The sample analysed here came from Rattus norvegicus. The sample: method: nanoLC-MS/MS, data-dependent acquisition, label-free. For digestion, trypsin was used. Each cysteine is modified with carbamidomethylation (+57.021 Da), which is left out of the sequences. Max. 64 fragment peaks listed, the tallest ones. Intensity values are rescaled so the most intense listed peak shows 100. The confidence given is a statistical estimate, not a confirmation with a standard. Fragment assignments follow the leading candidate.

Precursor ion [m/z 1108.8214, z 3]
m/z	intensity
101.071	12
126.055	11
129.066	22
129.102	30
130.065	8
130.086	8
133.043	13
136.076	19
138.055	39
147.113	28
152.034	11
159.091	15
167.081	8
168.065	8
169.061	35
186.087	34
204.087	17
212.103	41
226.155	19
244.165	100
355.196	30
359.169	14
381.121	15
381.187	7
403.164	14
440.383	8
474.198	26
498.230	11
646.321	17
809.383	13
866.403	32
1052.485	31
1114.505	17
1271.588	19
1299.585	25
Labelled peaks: 147.11 y(1)+; 244.17 y(2)+; 646.32 y(5)+; 809.38 y(6)+; 866.40 y(7)+; 1052.49 y(8)+; 186.09 b(2)+; 1299.59 b(12)+; 129.10 y(1)-H2O+; 130.09 y(1)-NH3+; 226.16 y(2)-H2O+; 355.20 y(3)-H2O+; 169.06 b(2)-NH3+; 1271.59 a(12)+; 212.10 int PN; 359.17 int PNF; 381.12 int GYC; 403.16 int CLE; 474.20 int PNFD; 101.07 imm Q; 133.04 imm C(cam); 136.08 imm Y; 159.09 imm W
Possible peptides:
  GQPGSRPWCATTPNFDEDQQWGYCLEPK 0.90
Formula: C145H206N40O47S2
Calculated mass: 3323.4400 Da
Precursor error: +0.7 ppm
Matched intensity: 78%
Neutral mass: 3323.442 Da